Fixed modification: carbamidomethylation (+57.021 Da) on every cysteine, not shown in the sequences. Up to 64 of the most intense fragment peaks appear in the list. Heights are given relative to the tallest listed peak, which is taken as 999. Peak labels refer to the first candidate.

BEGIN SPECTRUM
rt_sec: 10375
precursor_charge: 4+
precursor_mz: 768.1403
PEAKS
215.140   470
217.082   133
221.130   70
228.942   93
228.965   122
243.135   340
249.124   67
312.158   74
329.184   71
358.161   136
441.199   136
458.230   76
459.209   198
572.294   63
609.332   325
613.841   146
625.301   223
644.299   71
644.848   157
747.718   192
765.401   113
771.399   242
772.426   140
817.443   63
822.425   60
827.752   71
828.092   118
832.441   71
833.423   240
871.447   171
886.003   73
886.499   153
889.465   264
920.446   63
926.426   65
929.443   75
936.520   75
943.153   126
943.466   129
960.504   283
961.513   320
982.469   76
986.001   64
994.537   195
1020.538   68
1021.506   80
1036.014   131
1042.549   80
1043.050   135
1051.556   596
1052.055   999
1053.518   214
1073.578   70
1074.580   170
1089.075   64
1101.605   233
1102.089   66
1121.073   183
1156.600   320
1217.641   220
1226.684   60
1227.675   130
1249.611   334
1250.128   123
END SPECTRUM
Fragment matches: 817.443 is y8, 1021.506 is y10 +GM[+15.9949], 625.301 is y12++ +PM, 1036.014 is y19++, 1121.073 is y21++ +GL, 747.718 is y21+++, 1156.600 is y22++ +A, 771.399 is y22+++, 833.423 is y23+++ +W, 943.153 is y26+++ +DTL, 243.135 is b2 +LE, 358.161 is b3 +D, 459.209 is b4 +T, 572.294 is b5 +L, 1089.075 is y21-CH4SO++, 441.199 is b4-H2O, 215.140 is a2
Best candidate: LEDTLWAGLTDQHVKLPMGM[+15.9949]TAENLAAK
Chance of being right: 0.85
Not ruled out: LEDTLWAGLTDQHVKLPM[+15.9949]GMTAENLAAK (0.05)
Modifications: oxidation on M20
Chemical formula: C134H217N35O43S2
Theoretical neutral mass: 3068.5311 Da
Mass error: +0.3 ppm
Cleavages seen: 10 of 27
Source protein: 3-ketoacyl-CoA thiolase, mitochondrial (Acaa2, Q8BWT1)
Location: 144-171
Order taken from the database: L1-E2, G8-L9, T10-L16, P17-M18, G19-M20, T21-K28

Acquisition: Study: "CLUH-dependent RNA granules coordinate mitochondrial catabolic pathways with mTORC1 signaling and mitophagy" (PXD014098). Origin (species): Mus musculus. Recorded for this sample: material: primary hepatocytes; genotype: liver-specific Cluh knockout. The enzyme used for digestion was trypsin. Spectra were acquired by HCD fragmentation; the instrument was Q Exactive.